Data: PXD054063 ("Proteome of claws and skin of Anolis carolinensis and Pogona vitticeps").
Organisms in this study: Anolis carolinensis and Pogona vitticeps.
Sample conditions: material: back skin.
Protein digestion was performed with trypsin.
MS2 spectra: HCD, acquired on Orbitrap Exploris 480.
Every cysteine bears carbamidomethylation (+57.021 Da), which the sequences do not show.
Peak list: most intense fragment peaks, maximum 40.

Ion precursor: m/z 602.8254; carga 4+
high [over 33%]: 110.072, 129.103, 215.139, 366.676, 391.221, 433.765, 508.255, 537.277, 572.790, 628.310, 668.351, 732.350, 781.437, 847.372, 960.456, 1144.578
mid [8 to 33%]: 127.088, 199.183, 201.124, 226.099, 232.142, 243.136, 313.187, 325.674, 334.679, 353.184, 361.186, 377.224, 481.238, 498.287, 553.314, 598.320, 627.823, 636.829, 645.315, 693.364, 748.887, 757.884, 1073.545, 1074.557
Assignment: [+26.0157]-RQNKDLIELQALIDSHFEGR
Confidence: moderate, 75%
Other possibilities: something else (very weak, 25%)
Observed mass: 2407.272 Da
Assignments:
y7: 847.372
b5: 668.351
y8: 960.456
b6^2: 391.221
y4: 508.255
y10^2: 572.790
y11-NH3^2: 628.310
int(IE-CO): 215.139
imm H: 110.072
b6: 781.437
y6: 732.350
y10: 1144.578
y6^2: 366.676
y9^2: 537.277
y11-H2O^2: 627.823
y3: 361.186
y9 13C: 1074.557
y9: 1073.545
int(LQA): 313.187
y13^2: 757.884
prec-H2O^4: 598.320
b5^2: 334.679
y2: 232.142
y11^2: 636.829
y5: 645.315
b5-H2O^2: 325.674
y13-H2O^2: 748.887
y12^2: 693.364
b4: 553.314
int(IE): 243.136